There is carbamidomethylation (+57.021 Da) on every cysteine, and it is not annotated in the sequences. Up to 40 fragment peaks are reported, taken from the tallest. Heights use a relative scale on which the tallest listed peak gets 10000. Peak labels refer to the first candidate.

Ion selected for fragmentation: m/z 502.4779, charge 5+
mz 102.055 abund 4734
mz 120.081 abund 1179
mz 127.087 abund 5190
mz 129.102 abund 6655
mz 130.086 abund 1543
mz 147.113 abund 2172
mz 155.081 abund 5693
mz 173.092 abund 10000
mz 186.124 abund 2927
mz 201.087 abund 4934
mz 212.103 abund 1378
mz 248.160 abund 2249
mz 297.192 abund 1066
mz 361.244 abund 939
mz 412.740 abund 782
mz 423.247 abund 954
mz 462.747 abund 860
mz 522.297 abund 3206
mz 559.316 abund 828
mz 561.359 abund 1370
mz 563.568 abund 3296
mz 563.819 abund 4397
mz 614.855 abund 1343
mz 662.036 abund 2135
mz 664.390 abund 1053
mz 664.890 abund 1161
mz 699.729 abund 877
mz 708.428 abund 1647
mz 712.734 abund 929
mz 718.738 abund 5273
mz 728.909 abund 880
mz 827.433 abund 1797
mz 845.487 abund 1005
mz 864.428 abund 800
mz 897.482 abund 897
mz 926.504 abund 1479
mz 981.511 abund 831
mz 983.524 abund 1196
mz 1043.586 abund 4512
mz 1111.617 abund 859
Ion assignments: 147.113 = y1 +K; 248.160 = y2 +T; 361.244 = y3 +L; 561.359 = y5 +TV; 708.428 = y6 +F; 845.487 = y7 +H; 423.247 = y7^2+; 1043.586 = y9 +PT; 522.297 = y9^2+; 614.855 = y11^2+ +GK; 664.390 = y12^2+ +V; 728.909 = y13^2+ +E; 662.036 = y18^3+; 699.729 = y19^3+ +L; 718.738 = y20^3+ +G; 201.087 = b2 +AE; 129.102 = y1-18; 130.086 = y1-17; 173.092 = a2; 127.087 = internal-GP-28; 155.081 = internal-GP; 186.124 = internal-GK; 212.103 = internal-GPG; 102.055 = imm E; 120.081 = imm F; 664.890 = y12^2+ isotope
Interpretation: AEGPGLNRTGVEVGKPTHFTVLTK (confidence 99%)
Formula: C111H182N32O34
Monoisotopic mass: 2507.3496 Da
Intensity explained: 79%
Bonds covered: 14 of 23
Source protein: Filamin-C (FLNC, Q14315)
Residues: 872-895
Order taken from the database: A1-E2, G3-P4, N7-V11, G14-K15, P16-T17, T20-V21

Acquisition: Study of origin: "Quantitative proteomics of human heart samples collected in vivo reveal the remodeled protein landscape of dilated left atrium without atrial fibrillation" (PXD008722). Species: Homo sapiens. Sample conditions: material: right atrium biopsy; clinical group: mitral valve regurgitation; fraction: 2. Digestion of the proteins employed trypsin. Fragmentation: HCD; instrument: Q Exactive.